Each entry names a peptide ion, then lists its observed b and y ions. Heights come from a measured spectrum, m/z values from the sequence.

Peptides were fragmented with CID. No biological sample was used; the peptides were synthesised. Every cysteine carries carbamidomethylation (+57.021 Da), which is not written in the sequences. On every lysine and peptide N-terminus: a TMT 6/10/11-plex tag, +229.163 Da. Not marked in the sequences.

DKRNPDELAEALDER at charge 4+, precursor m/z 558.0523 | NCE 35
175.119 40 y1
286.857 30 b3^3
304.162 270 y2
324.871 10 b4^3
345.197 30 b1
357.222 10 b5^3
395.564 380 b6^3
419.188 30 y3
429.782 40 b3^2
438.579 80 b7^3
458.740 10 y8^2
476.273 50 b8^3
486.803 20 b4^2
499.952 120 b9^3
523.262 20 y9^2
532.273 50 y4
535.330 10 b5^2
542.967 110 b10^3
566.646 110 b11^3
592.843 30 b6^2
603.310 50 y5
604.340 50 b12^3
629.302 30 y11^2
642.683 999 b13^3
657.364 20 b7^2
685.697 60 b14^3
686.323 20 y12^2
713.906 40 b8^2
732.352 30 y6
749.425 20 b9^2
803.389 20 y7
813.946 40 b10^2
849.465 80 b11^2
1028.042 10 b14^2
1045.516 50 y9

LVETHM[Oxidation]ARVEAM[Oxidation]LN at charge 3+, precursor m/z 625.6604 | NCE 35
246.145 43 y2
393.180 11 y3
405.240 33 b5^2
464.217 11 y4
478.757 54 b6^2
514.276 22 b7^2
571.365 130 b3
592.326 22 b8^2
593.260 43 y5
602.284 43 y10^2
641.861 43 b9^2
652.808 109 y11^2
672.413 33 b4
692.328 11 y6
706.382 196 b10^2
741.900 109 b11^2
809.472 11 b5
815.418 999 b12^2
871.960 597 b13^2
919.467 22 y8
1066.502 22 y9

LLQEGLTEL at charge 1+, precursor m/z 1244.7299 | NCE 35
456.338 140 b2
584.397 260 b3
713.440 460 b4
770.461 400 b5
789.399 20 y7
883.545 749 b6
902.483 30 y8
984.593 569 b7
1113.635 999 b8

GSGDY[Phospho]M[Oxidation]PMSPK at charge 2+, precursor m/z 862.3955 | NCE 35
287.192 30 b1
374.224 70 b2
376.276 230 y1
431.245 40 b3
473.328 999 y2
546.272 639 b4
560.361 410 y3
691.401 30 y4
788.454 430 y5
789.302 230 b5
935.489 50 y6
936.337 240 b6
1164.430 270 b8
1178.519 230 y7
1251.462 100 b9
1293.546 20 y8
1348.515 30 b10
1350.567 50 y9
1437.599 20 y10

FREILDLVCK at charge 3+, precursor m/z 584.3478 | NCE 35
268.657 10 y2^2
318.191 20 y3^2
331.695 20 b3^2
376.276 50 y1
388.237 10 b4^2
444.779 30 b5^2
502.292 999 b6^2
536.306 260 y2
558.834 120 b7^2
608.369 130 b8^2
609.852 20 y8^2
635.375 90 y3
688.384 30 b9^2
748.459 290 y4
863.486 20 y5
1003.577 20 b6
1116.661 20 b7

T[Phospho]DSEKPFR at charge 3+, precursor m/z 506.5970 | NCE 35
175.119 40 y1
388.753 210 y4^2
411.184 40 b1
419.240 80 y3
453.274 60 y5^2
496.790 999 y6^2
526.211 310 b2
550.275 180 b5^2
554.303 170 y7^2
613.243 10 b3
672.336 90 b7^2
742.286 30 b4

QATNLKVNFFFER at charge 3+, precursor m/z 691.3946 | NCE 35
358.229 80 b1
429.266 30 b2
430.208 20 y6^2
451.230 30 y3
530.314 50 b3
557.853 180 b6^2
598.298 40 y4
607.387 140 b7^2
644.357 70 b4
658.372 300 y8^2
664.409 250 b8^2
714.914 70 y9^2
737.943 200 b9^2
745.367 40 y5
757.441 80 b5
771.935 50 y10^2
811.477 260 b10^2
822.459 60 y11^2
857.978 210 y12^2
859.410 110 y6
885.011 90 b11^2
949.532 529 b12^2
958.478 999 y7

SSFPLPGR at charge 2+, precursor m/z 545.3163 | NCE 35
175.119 90 y1
317.202 100 b1
329.193 180 y3
404.234 170 b2
442.277 20 y4
539.330 270 y5
551.303 230 b3
648.355 110 b4
686.398 150 y6
761.440 999 b5
773.430 240 y7
858.492 10 b6
915.514 190 b7

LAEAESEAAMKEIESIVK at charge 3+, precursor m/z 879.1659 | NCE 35
343.254 390 b1
376.276 579 y1
414.291 190 b2
459.297 30 y6^2
475.344 450 y2
543.334 470 b3
588.428 180 y3
614.371 220 b4
675.460 659 y4
702.447 370 y8^2
743.414 460 b5
767.968 450 y9^2
795.434 709 b11^2
803.486 370 y10^2
804.503 579 y5
830.446 270 b6
839.005 360 y11^2
859.955 909 b12^2
903.526 180 y12^2
916.497 779 b13^2
917.587 440 y6
947.042 599 y13^2
959.488 430 b7
981.019 679 b14^2
1011.563 190 y14^2
1024.535 280 b15^2
1030.525 180 b8
1046.630 769 y7
1081.077 230 b16^2
1101.562 220 b9
1111.603 380 y16^2
1130.611 649 b17^2
1147.122 999 y17^2
1232.603 150 b10
1403.887 70 y8
1534.928 30 y9
1589.861 30 b11
1605.965 10 y10
1677.002 50 y11
1718.904 30 b12
1806.045 10 y12
1831.988 20 b13
1961.030 20 b14

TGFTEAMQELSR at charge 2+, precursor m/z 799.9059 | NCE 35
262.151 40 y2
331.218 230 b1
375.235 340 y3
388.239 220 b2
504.278 80 y4
535.308 380 b3
632.336 130 y5
636.355 270 b4
763.377 220 y6
765.398 929 b5
834.414 829 y7
836.435 999 b6
963.456 310 y8
967.476 569 b7
1064.504 490 y9
1095.534 340 b8
1211.573 170 y10
1224.577 619 b9
1268.594 579 y11
1337.661 170 b10
1424.693 230 b11